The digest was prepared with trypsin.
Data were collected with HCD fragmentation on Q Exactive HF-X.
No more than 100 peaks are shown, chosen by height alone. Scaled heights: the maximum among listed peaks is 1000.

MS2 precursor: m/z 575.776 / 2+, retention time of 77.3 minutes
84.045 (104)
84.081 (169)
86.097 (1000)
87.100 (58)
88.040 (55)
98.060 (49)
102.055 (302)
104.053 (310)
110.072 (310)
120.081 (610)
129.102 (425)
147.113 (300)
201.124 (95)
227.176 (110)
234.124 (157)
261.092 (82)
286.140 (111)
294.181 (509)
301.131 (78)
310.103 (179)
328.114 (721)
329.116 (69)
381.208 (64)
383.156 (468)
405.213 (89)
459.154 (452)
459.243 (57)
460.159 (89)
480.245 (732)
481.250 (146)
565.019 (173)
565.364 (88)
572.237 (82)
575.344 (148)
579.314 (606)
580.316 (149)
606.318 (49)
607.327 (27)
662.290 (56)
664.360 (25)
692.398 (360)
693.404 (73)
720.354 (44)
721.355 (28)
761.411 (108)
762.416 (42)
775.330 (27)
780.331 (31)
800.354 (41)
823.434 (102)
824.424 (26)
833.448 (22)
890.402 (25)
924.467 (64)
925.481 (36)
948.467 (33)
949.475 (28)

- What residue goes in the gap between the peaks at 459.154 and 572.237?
  That is a gap of 113.083, so it matches leucine or isoleucine (L/I) (residue mass 113.084).

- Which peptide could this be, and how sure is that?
  [Gln->pyro-Glu]-QSEMLVGEFK
Chance of being right: 99%
Could also be: none found

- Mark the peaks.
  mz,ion
84.05,a1
84.08,immonium K-NH3
86.10,immonium L/I
87.10,immonium L/I isotope
102.06,immonium E
104.05,immonium M
120.08,immonium F
129.10,y1-H2O
147.11,y1
261.09,int(EM)
286.14,int(VGE)
294.18,y2
310.10,b3-H2O
328.11,b3
329.12,b3 isotope
405.21,y3-H2O
459.15,b4
460.16,b4 isotope
480.25,y4
481.25,y4 isotope
572.24,b5
579.31,y5
580.32,y5 isotope
692.40,y6
693.40,y6 isotope
823.43,y7

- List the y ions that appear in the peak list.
  y1, y2, y4, y5, y6 and y7.

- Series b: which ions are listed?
  b3, b4 and b5.

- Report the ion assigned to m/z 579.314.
  Ion y5 is the peak at m/z 579.314: the last 5 residues (VGEFK), charge 1+.

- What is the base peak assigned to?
  m/z 86.097: immonium L/I, the immonium ion of leucine or isoleucine.